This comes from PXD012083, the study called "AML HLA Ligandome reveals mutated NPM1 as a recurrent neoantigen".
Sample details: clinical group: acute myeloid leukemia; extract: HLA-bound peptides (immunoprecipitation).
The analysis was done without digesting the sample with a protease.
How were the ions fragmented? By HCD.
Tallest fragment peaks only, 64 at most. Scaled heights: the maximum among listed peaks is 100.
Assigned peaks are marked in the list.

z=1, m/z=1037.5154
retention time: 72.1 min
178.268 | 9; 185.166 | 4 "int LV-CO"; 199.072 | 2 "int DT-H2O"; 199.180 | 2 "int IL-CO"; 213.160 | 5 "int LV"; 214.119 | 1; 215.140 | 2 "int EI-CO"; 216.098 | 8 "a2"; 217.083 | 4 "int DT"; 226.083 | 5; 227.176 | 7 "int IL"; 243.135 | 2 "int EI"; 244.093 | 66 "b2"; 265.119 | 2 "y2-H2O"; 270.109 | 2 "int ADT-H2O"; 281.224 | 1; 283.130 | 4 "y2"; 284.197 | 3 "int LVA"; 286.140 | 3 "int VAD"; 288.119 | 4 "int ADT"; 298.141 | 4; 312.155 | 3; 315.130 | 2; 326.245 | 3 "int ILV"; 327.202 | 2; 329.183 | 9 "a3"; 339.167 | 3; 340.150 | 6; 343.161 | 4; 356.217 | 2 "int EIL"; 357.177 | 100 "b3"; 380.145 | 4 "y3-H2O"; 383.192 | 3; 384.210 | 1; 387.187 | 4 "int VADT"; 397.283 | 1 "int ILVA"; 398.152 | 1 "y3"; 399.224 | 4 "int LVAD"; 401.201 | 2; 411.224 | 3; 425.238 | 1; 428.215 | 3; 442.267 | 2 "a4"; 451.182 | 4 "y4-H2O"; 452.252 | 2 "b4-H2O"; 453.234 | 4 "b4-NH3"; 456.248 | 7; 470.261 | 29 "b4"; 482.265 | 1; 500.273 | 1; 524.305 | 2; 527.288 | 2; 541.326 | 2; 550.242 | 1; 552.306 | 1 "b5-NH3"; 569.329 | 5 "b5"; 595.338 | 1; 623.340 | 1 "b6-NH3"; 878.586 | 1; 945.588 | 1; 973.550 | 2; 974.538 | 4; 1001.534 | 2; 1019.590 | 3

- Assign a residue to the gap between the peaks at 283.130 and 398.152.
  A difference of 115.022 is observed; it matches aspartate (D), residue mass 115.027.

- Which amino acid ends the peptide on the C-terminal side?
  Y, that is, tyrosine.

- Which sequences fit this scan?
    NEILVADTY: 99%

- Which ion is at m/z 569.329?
  Peak at m/z 569.329, assigned b5: the first 5 residues (NEILV), charge 1+.